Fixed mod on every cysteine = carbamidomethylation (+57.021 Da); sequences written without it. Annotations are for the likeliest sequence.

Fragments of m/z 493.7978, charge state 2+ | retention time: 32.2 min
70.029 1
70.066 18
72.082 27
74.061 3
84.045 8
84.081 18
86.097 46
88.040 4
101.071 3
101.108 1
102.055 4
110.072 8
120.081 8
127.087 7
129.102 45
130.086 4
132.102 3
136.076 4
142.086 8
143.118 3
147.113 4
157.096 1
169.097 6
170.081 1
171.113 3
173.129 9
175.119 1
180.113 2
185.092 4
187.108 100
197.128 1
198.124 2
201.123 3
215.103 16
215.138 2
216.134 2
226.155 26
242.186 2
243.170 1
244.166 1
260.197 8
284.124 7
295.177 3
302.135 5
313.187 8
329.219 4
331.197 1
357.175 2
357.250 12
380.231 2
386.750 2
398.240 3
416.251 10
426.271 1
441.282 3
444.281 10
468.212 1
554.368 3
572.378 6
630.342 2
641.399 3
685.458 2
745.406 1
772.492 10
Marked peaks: {"70.066": "immonium P", "72.082": "immonium V", "84.081": "immonium K-NH3", "86.097": "immonium L/I", "88.040": "a1", "101.108": "immonium K", "132.102": "y1", "157.096": "internal-SP-CO", "173.129": "internal-SL-CO", "185.092": "internal-SP", "187.108": "a2", "198.124": "internal-KS-H2O", "201.123": "internal-SL", "215.103": "b2", "216.134": "internal-KS", "226.155": "internal-PK", "242.186": "y2-H2O", "243.170": "y2-NH3", "260.197": "y2", "284.124": "b3-H2O", "295.177": "internal-KSP-H2O", "302.135": "b3", "313.187": "internal-KSP", "329.219": "internal-SLK", "357.250": "y3", "386.750": "y7 2+", "416.251": "internal-SLKS", "426.271": "y4-H2O", "441.282": "internal-KSPK", "444.281": "y4", "554.368": "y5-H2O", "572.378": "y5", "630.342": "b6", "685.458": "y6", "772.492": "y7"}
Putative peptide: DVSLKSPKL - 99%
Elemental formula: C44H79N11O14
Precursor mass error: +0.3 ppm
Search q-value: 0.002
Protein: Vitamin K-dependent protein C (Proc, P31394)
Neutral mass: 985.581 Da

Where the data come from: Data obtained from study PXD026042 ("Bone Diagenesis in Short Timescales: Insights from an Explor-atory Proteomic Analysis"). The sample under study is from Rattus rattus. Exploratory bottom-up proteomics of rat limb bones to see how post-mortem conditions affect bone protein decay over short forensic timescales. Whole carcasses and excised fleshed limbs were exposed on a plastic surface, and defleshed bones were buried in soil. Samples were retrieved at intervals over 28 weeks, with 0-week controls. Sample conditions: material: limb bone; extract: acid-insoluble guanidine hydrochloride extract. Proteins were subjected to digestion with trypsin. Instrument for these spectra: Q Exactive HF.